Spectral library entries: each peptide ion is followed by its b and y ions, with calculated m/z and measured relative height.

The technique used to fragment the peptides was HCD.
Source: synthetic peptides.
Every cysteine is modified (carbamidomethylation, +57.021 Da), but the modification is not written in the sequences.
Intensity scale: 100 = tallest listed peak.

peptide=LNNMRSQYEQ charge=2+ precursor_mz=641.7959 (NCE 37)
-----
147.076	79 (y1+)
228.134	63 (b2+)
342.177	23 (b3+)
439.182	8 (y3+)
473.218	9 (b4+)
629.319	22 (b5+)
716.351	26 (b6+)
810.374	26 (y6+)
844.409	100 (b7+)
941.415	18 (y7+)
1007.473	40 (b8+)
1055.458	55 (y8+)
1136.515	49 (b9+)
1169.500	31 (y9+)
-----

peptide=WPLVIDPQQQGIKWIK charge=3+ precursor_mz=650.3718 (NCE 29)
-----
147.113	23 (y1+)
260.197	9 (y2+)
284.139	8 (b2+)
397.223	14 (b3+)
446.276	12 (y3+)
496.292	6 (b4+)
574.371	7 (y4+)
609.376	5 (b5+)
613.356	100 (y10++)
670.870	17 (y11++)
724.403	24 (b6+)
727.412	34 (y12++)
744.477	17 (y6+)
776.946	50 (y13++)
833.488	29 (y14++)
845.459	5 (b14++)
872.535	8 (y7+)
882.014	54 (y15++)
902.001	3 (b15++)
949.514	8 (b8+)
1000.594	8 (y8+)
1077.573	4 (b9+)
1225.705	17 (y10+)
1340.732	7 (y11+)
-----

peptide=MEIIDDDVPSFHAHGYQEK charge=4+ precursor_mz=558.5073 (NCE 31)
-----
147.113	5 (y1+)
261.090	29 (b2+)
276.155	4 (y2+)
374.174	29 (b3+)
381.182	2 (y6++)
404.214	2 (y3+)
434.207	38 (y11+++)
485.230	7 (y8++)
487.258	8 (b4+)
558.765	11 (y9++)
567.277	2 (y4+)
602.285	27 (b5+)
624.299	11 (y5+)
650.807	100 (y11++)
700.341	4 (y12++)
717.312	4 (b6+)
757.855	1 (y13++)
761.358	10 (y6+)
815.368	2 (y14++)
832.339	18 (b7+)
872.882	3 (y15++)
929.424	1 (y16++)
969.454	4 (y8+)
1203.554	1 (y10+)
1300.607	1 (y11+)
-----

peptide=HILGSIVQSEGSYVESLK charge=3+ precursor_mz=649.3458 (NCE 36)
-----
147.113	21 (y1+)
251.150	75 (b2+)
260.197	13 (y2+)
311.190	2 (b6++)
347.229	43 (y3+)
360.724	8 (b7++)
364.234	17 (b3+)
421.256	13 (b4+)
468.269	2 (b9++)
476.271	39 (y4+)
508.288	56 (b5+)
575.340	36 (y5+)
621.372	100 (b6+)
720.440	46 (b7+)
738.403	20 (y6+)
825.435	15 (y7+)
848.499	7 (b8+)
882.457	63 (y8+)
935.531	2 (b9+)
1011.499	16 (y9+)
1098.531	40 (y10+)
1226.590	5 (y11+)
-----

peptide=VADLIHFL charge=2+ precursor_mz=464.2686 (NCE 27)
-----
132.102	28 (y1+)
171.113	63 (b2+)
279.170	6 (y2+)
286.140	26 (b3+)
399.224	5 (b4+)
416.229	83 (y3+)
512.308	3 (b5+)
529.313	19 (y4+)
642.397	22 (y5+)
649.367	7 (b6+)
757.424	100 (y6+)
828.461	96 (y7+)
-----

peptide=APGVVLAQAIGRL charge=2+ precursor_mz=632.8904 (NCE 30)
-----
169.097	16 (b2+)
226.119	26 (b3+)
288.203	3 (y2+)
325.187	51 (b4+)
345.224	21 (y3+)
424.255	33 (b5+)
458.309	12 (y4+)
529.346	17 (y5+)
537.340	20 (b6+)
567.343	11 (b12++)
597.372	47 (y12++)
608.377	7 (b7+)
657.404	34 (y6+)
728.441	79 (y7+)
736.435	5 (b8+)
807.472	5 (b9+)
841.525	84 (y8+)
920.556	4 (b10+)
940.594	100 (y9+)
1039.662	7 (y10+)
1096.684	28 (y11+)
-----

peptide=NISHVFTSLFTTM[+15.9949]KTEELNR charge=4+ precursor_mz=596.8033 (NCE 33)
-----
175.119	27 (y1+)
228.134	16 (b2+)
289.162	8 (y2+)
349.685	4 (b6++)
402.246	23 (y3+)
445.241	7 (y7++)
452.225	23 (b4+)
518.758	24 (y8++)
531.289	31 (y4+)
551.294	43 (b5+)
569.282	54 (y9++)
619.806	100 (y10++)
660.331	34 (y5+)
693.340	90 (y11++)
698.362	28 (b6+)
699.350	14 (b18+++)
757.388	6 (y19+++)
761.379	82 (y6+)
793.398	20 (y13++)
799.410	18 (b7+)
843.922	5 (y14++)
886.442	32 (b8+)
889.474	42 (y7+)
917.456	16 (y15++)
966.990	12 (y16++)
999.526	14 (b9+)
1036.509	5 (y8+)
1146.594	6 (b10+)
-----